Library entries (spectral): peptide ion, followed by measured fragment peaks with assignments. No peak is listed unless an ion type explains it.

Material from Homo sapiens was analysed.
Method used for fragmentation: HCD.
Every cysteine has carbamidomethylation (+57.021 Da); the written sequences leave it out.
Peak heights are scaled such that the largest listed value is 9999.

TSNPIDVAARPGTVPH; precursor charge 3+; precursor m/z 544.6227
156.077 1716 = y1
161.092 3330 = a2
171.076 753 = b2-H2O
189.086 2981 = b2
235.118 3427 = y2-H2O
253.129 9774 = y2
325.185 611 = internal NPI
326.171 1954 = internal PID
443.914 4350 = y13+++
453.250 2265 = y4
502.784 1435 = y10++
560.299 4865 = y11++
607.320 1759 = y6
616.843 1748 = y12++
617.339 1836 = y12++ isotope
665.367 9999 = y13++
722.388 1913 = y14++
834.455 974 = y8
905.490 2761 = y9
1004.559 875 = y10
1119.594 2090 = y11
Posterior probability: 99%

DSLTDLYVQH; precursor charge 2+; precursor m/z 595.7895
101.071 1557 = Q immonium
110.072 7992 = H immonium
136.076 6650 = Y immonium
156.077 9999 = y1
173.128 2778 = internal SL-CO
175.072 3469 = a2
183.113 1065 = internal SL-H2O
185.056 1394 = b2-H2O
187.144 6581 = internal LT-CO
197.128 555 = internal LT-H2O
201.123 2746 = internal SL
203.066 4172 = b2
215.139 3305 = internal LT
217.082 1276 = internal TD
228.134 906 = internal VQ
229.119 904 = internal DL
235.144 459 = internal YV-CO
249.159 471 = internal LY-CO
263.139 531 = internal YV
266.125 3156 = y2-H2O
267.108 5224 = y2-NH3
277.155 1052 = internal LY
284.135 3850 = y2
298.140 5395 = b3-H2O
312.153 1008 = internal LTD-H2O
316.151 1161 = b3
330.165 2761 = internal LTD
383.204 4030 = y3
391.196 1155 = internal YVQ
392.183 2038 = internal DLY
399.190 1254 = b4-H2O
417.198 924 = b4
493.230 1301 = internal TDLY
546.266 3313 = y4
659.350 2340 = y5
774.376 3591 = y6
875.428 4272 = y7
Posterior probability: 99%